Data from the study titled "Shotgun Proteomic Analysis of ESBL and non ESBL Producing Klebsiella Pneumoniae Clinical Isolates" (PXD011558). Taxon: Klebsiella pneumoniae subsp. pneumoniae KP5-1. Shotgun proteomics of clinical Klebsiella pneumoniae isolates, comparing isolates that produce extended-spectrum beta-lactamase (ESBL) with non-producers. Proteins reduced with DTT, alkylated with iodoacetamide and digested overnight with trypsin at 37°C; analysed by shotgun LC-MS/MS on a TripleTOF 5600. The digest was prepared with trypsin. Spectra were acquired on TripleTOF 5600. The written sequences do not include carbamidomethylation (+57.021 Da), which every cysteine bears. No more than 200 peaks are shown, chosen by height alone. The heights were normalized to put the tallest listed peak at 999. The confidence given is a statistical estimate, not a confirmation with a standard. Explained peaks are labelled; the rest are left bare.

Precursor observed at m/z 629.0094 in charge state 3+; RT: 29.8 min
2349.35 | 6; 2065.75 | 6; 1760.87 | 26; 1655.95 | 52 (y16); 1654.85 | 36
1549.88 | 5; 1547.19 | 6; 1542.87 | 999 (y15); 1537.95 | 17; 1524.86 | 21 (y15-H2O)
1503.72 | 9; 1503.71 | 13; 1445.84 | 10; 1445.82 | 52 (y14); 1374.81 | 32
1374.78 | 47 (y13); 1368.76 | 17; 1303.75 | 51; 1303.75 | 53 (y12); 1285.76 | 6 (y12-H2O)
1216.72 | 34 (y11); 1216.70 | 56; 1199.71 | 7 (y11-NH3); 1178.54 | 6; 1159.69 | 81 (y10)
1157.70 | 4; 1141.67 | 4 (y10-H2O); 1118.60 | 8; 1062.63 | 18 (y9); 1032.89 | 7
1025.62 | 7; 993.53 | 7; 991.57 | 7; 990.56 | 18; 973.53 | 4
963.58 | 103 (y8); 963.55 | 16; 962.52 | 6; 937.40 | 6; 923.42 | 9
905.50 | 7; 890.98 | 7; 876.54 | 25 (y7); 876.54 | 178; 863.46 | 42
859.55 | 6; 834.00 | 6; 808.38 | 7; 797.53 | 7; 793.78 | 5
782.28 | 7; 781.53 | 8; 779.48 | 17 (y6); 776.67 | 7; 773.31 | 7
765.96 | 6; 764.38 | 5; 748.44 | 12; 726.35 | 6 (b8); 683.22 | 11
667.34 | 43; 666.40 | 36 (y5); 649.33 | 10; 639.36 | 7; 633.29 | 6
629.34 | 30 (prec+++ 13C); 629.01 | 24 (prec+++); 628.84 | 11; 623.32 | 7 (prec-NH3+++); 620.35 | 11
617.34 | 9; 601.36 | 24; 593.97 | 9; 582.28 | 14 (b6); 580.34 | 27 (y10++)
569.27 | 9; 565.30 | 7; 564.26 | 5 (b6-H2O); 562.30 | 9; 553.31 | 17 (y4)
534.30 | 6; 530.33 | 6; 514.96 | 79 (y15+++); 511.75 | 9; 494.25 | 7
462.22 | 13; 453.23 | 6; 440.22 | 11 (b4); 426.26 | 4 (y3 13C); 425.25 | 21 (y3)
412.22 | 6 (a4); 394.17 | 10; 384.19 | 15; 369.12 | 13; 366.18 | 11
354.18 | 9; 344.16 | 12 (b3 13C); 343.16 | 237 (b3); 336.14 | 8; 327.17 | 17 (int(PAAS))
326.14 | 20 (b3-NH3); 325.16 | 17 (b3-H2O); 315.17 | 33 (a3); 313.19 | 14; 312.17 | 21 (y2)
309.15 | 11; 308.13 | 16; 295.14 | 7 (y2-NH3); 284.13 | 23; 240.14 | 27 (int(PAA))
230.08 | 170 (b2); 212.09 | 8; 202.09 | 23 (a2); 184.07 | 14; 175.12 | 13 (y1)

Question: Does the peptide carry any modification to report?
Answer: Negative.

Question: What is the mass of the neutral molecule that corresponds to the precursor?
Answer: Applying (m/z − 1.00728) × 3 yields 1884.006 Da.

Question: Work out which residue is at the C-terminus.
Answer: R, arginine.

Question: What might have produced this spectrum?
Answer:
#1 NDLPAASGPVSPILQLHR - 0.99